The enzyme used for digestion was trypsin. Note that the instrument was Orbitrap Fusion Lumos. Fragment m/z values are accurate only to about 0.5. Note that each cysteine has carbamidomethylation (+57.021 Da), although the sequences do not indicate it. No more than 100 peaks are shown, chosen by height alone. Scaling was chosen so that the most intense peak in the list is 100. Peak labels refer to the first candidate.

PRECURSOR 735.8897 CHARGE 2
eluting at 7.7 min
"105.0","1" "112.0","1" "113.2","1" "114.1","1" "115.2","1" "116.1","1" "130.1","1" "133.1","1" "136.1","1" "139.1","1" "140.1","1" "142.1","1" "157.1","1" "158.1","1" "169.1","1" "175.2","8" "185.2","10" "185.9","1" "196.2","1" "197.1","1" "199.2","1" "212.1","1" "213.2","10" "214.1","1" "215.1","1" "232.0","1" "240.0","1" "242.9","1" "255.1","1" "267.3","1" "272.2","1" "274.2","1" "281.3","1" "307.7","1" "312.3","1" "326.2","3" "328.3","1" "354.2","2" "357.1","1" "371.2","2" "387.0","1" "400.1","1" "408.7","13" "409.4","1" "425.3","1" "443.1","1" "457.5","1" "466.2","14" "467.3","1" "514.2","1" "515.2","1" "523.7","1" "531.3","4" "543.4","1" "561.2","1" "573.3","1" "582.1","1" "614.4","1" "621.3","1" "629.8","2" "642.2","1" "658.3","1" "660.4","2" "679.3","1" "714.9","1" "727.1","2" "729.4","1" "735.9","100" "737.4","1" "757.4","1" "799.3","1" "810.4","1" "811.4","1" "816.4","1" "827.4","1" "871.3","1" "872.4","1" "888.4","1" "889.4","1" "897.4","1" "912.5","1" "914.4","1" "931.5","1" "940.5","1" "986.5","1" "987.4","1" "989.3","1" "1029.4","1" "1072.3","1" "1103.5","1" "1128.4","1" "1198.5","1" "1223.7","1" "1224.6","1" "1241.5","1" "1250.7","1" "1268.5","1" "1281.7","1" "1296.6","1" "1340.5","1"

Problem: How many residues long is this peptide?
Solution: 12 amino acid residues.

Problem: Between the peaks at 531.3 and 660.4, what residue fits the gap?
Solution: Gap: 129.1 | Match: glutamate (E) | Residue mass: 129.0

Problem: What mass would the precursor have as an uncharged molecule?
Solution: 1469.765 Da, from (m/z − 1.00728) × 2.

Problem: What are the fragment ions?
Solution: 157.1 = y1-18; 158.1 = y1-17; 175.2 = y1; 185.2 = a2; 213.2 = b2; 326.2 = b3; 354.2 = y3-17; 371.2 = y3; 408.7 = y6^2; 425.3 = b4; 466.2 = y7^2; 514.2 = y4-17; 523.7 = y8^2; 531.3 = y4; 573.3 = y9^2; 629.8 = y10^2; 642.2 = y5-18; 660.4 = y5; 679.3 = y11^2; 727.1 = p-18^2; 799.3 = y6-17; 811.4 = b7; 816.4 = y6; 912.5 = a8; 914.4 = y7-17; 940.5 = b8; 1128.4 = y9-17; 1241.5 = y10-17

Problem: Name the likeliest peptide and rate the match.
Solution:
- IVLVDDRECPVR: 99%